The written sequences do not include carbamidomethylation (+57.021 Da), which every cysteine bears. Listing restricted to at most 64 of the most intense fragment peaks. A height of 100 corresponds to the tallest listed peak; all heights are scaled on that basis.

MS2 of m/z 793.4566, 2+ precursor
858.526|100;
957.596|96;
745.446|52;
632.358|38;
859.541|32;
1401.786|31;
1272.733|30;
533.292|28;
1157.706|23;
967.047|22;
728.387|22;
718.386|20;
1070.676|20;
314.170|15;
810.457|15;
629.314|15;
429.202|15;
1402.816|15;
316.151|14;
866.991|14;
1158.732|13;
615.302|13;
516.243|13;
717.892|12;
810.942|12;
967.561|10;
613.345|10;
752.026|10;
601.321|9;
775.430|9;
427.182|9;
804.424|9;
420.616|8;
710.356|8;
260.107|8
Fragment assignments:
314.170,b3
316.151,int. DSL
429.202,b4
533.292,y5
601.321,a6
629.314,b6
632.358,y6
728.387,b7
745.446,y7
858.526,y8
957.596,y9
1070.676,y10
1157.706,y11
1272.733,y12
1401.786,y13
Likeliest peptide: LAEDSLVILVSEAVK 99%
Modifications: none | Chemical formula: C71H124N16O24 | Monoisotopic mass: 1584.8974 Da | Matched intensity: 66% | Neutral mass: 1584.899 Da

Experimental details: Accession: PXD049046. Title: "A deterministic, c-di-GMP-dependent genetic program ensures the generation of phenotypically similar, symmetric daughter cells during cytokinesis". Species: Myxococcus xanthus. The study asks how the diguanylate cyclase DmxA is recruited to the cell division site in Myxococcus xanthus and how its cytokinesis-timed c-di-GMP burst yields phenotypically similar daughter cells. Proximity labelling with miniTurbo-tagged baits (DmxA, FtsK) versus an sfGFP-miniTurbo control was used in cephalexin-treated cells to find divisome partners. Conditions of this sample: material: cells; treatment: biotin 100 µM and cephalexin 35 µg/ml; time: 4 h; medium: 1% CTT liquid medium; extract: streptavidin enrichment of biotinylated proteins, on-bead tryptic digest. Digestion protease: trypsin. Measured on Orbitrap Exploris 480 (HCD).